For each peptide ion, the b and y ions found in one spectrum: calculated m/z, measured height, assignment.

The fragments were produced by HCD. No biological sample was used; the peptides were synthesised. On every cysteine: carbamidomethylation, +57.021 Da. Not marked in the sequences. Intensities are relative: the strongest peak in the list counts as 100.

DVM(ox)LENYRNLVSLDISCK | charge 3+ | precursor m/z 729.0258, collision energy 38
[147.113 77] (y(1))
[215.103 54] (b(2))
[307.143 86] (y(2))
[362.138 45] (b(3))
[394.175 100] (y(3))
[475.222 5] (b(4))
[507.260 47] (y(4))
[622.286 37] (y(5))
[652.853 5] (y(11)(2+))
[734.385 7] (y(12)(2+))
[735.371 7] (y(6))
[791.406 17] (y(13)(2+))
[822.403 41] (y(7))
[855.928 12] (y(14)(2+))
[921.471 19] (y(8))
[1151.515 9] (b(9))

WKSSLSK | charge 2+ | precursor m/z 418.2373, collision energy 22
[147.113 12] (y(1))
[234.145 6] (y(2))
[315.182 11] (b(2))
[402.214 2] (b(3))
[434.261 5] (y(4))
[521.293 100] (y(5))
[649.388 29] (y(6))
[689.362 5] (b(6))

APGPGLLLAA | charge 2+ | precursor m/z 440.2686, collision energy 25
[161.092 46] (y(2))
[274.176 4] (y(3))
[493.277 8] (b(6))
[606.361 64] (b(7))
[719.445 100] (b(8))
[790.482 39] (b(9))

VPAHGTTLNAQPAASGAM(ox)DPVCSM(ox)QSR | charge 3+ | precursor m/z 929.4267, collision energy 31
[175.119 10] (y(1))
[197.128 4] (b(2))
[262.151 7] (y(2))
[390.210 8] (y(3))
[405.224 7] (b(4))
[446.238 16] (b(9)(2+))
[462.246 4] (b(5))
[481.756 19] (b(10)(2+))
[545.786 22] (b(11)(2+))
[548.232 3] (y(9)(2+))
[563.294 6] (b(6))
[594.312 7] (b(12)(2+))
[621.749 4] (y(10)(2+))
[624.277 22] (y(5))
[629.831 6] (b(13)(2+))
[657.268 4] (y(11)(2+))
[664.341 8] (b(7))
[665.349 5] (b(14)(2+))
[685.779 3] (y(12)(2+))
[729.294 4] (y(13)(2+))
[777.425 16] (b(8))
[784.308 34] (y(6))
[800.332 2] (y(15)(2+))
[848.858 34] (y(16)(2+))
[883.376 7] (y(7))
[891.468 23] (b(9))
[962.505 34] (b(10))
[980.429 81] (y(8))
[1090.564 100] (b(11))
[1095.456 21] (y(9))
[1242.491 15] (y(10))
[1258.654 9] (b(13))
[1313.528 5] (y(11))
[1329.691 14] (b(14))
[1370.550 13] (y(12))
[1416.723 5] (b(15))
[1457.582 13] (y(13))
[1528.619 8] (y(14))
[1599.656 3] (y(15))
[1696.709 8] (y(16))

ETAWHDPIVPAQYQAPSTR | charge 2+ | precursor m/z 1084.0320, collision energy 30
[175.119 3] (y(1))
[302.135 9] (b(3))
[460.251 13] (y(4))
[625.273 22] (b(5))
[740.300 58] (b(6))
[840.429 23] (y(15)(2+))
[933.468 4] (y(16)(2+))
[950.437 15] (b(8))
[968.987 3] (y(17)(2+))
[1019.511 4] (y(18)(2+))
[1021.506 4] (y(9))
[1049.505 31] (b(9))
[1118.559 100] (y(10))
[1217.627 16] (y(11))
[1427.764 78] (y(13))
[1542.791 21] (y(14))

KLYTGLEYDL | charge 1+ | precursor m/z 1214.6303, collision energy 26
[506.297 14] (b(4))
[563.319 11] (b(5))
[676.403 47] (b(6))
[805.445 75] (b(7))
[810.388 18] (y(7))
[968.509 57] (b(8))
[973.451 23] (y(8))
[1083.536 100] (b(9))

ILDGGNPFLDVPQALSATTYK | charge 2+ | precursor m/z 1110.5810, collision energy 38
[147.113 21] (y(1))
[227.175 17] (b(2))
[310.176 41] (y(2))
[342.202 8] (b(3))
[399.224 3] (b(4))
[411.224 25] (y(3))
[456.245 9] (b(5))
[512.271 46] (y(4))
[570.288 26] (b(6))
[583.309 31] (y(5))
[670.341 62] (y(6))
[783.425 25] (y(7))
[854.462 28] (y(8))
[982.520 5] (y(9))
[1079.573 100] (y(10))
[1178.642 15] (y(11))
[1293.668 9] (y(12))
[1406.753 5] (y(13))
[1650.874 4] (y(15))

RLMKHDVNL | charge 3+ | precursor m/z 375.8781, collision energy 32
[132.102 40] (y(1))
[270.192 16] (b(2))
[333.697 16] (b(5)(2+))
[391.211 100] (b(6)(2+))
[401.233 23] (b(3))
[440.745 38] (b(7)(2+))
[497.766 15] (b(8)(2+))
[529.328 36] (b(4))
[666.387 10] (b(5))
[781.414 14] (b(6))

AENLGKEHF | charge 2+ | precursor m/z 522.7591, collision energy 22
[166.086 13] (y(1))
[201.087 37] (b(2))
[303.145 13] (y(2))
[315.130 37] (b(3))
[422.719 91] (y(7)(2+))
[428.214 18] (b(4))
[432.188 10] (y(3))
[440.220 100] (b(8)(2+))
[485.235 2] (b(5))
[487.241 24] (y(8)(2+))
[560.283 7] (y(4))
[613.330 2] (b(6))
[617.304 84] (y(5))
[730.388 23] (y(6))
[742.373 10] (b(7))
[844.431 50] (y(7))
[879.432 14] (b(8))

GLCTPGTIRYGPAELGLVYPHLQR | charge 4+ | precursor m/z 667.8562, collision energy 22
[171.113 15] (b(2))
[175.119 1] (y(1))
[277.164 1] (y(4)(2+))
[303.178 1] (y(2))
[325.690 4] (y(5)(2+))
[331.143 20] (b(3))
[407.222 4] (y(6)(2+))
[416.262 1] (y(3))
[432.191 10] (b(4))
[456.756 2] (y(7)(2+))
[498.281 1] (y(13)(3+))
[513.298 1] (y(8)(2+))
[529.244 1] (b(5))
[541.809 2] (y(9)(2+))
[553.320 1] (y(4))
[588.795 1] (b(11)(2+))
[623.676 1] (y(16)(3+))
[650.373 11] (y(5))
[661.371 3] (y(17)(3+))
[695.053 1] (y(18)(3+))
[714.060 3] (y(19)(3+))
[737.361 2] (b(14)(2+))
[746.411 100] (y(20)(3+))
[775.428 1] (y(14)(2+))
[780.094 54] (y(21)(3+))
[793.903 2] (b(15)(2+))
[813.437 9] (y(6))
[822.414 2] (b(16)(2+))
[833.437 55] (y(22)(3+))
[912.505 3] (y(7))
[928.490 1] (b(18)(2+))
[1082.611 1] (y(9))
[1119.113 2] (y(20)(2+))

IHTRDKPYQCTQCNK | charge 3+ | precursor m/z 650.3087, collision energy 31
[147.113 2] (y(1))
[251.150 5] (b(2))
[261.156 2] (y(2))
[376.214 1] (b(6)(2+))
[421.186 2] (y(3))
[506.272 1] (b(8)(2+))
[508.299 1] (b(4))
[549.245 1] (y(4))
[570.301 3] (b(9)(2+))
[599.753 2] (y(9)(2+))
[623.326 2] (b(5))
[650.317 100] (b(10)(2+))
[663.800 1] (y(10)(2+))
[700.841 1] (b(11)(2+))
[751.421 4] (b(6))
[764.870 3] (b(12)(2+))
[799.364 1] (y(12)(2+))
[810.323 4] (y(6))
[844.885 2] (b(13)(2+))
[849.888 5] (y(13)(2+))
[901.907 3] (b(14)(2+))
[918.417 1] (y(14)(2+))
[938.382 2] (y(7))
[1101.445 1] (y(8))
[1198.498 1] (y(9))